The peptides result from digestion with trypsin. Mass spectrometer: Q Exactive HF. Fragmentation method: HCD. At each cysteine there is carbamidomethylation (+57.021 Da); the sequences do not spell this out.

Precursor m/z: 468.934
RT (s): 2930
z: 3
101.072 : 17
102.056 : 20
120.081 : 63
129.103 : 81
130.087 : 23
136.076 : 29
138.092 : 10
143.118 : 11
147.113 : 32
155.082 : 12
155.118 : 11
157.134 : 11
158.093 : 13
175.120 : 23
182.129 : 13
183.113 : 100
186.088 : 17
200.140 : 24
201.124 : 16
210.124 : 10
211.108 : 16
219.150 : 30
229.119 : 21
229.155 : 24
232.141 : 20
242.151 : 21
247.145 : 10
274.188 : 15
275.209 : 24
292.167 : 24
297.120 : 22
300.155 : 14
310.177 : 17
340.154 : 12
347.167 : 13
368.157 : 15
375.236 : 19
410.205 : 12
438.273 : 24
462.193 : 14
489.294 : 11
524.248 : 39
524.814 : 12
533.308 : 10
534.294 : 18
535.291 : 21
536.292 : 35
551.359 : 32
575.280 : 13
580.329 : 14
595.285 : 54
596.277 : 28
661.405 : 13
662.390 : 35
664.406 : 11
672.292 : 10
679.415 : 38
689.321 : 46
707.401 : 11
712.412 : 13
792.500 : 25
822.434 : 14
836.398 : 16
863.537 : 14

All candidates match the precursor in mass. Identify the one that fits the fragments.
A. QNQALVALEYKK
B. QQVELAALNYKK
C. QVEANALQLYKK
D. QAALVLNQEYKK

It is C, QVEANALQLYKK.

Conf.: 0.99
Assignments:
* 147.11 = y1+
* 275.21 = y2+
* 438.27 = y3+
* 551.36 = y4+
* 679.42 = y5+
* 792.50 = y6+
* 863.54 = y7+
* 489.29 = y8++
* 524.81 = y9++
* 129.10 = y1-H2O+
* 130.09 = y1-NH3+
* 662.39 = y5-NH3+
* 580.33 = y10-H2O++
* 210.12 = b2-H2O+
* 211.11 = b2-NH3+
* 340.15 = b3-NH3+
* 410.21 = b4-H2O+
* 524.25 = b5-H2O+
* 595.29 = b6-H2O+
* 101.07 = a1+
* 200.14 = a2+
* 300.16 = internal VEA
* 533.31 = internal QLYK
* 102.06 = imm E
* 136.08 = imm Y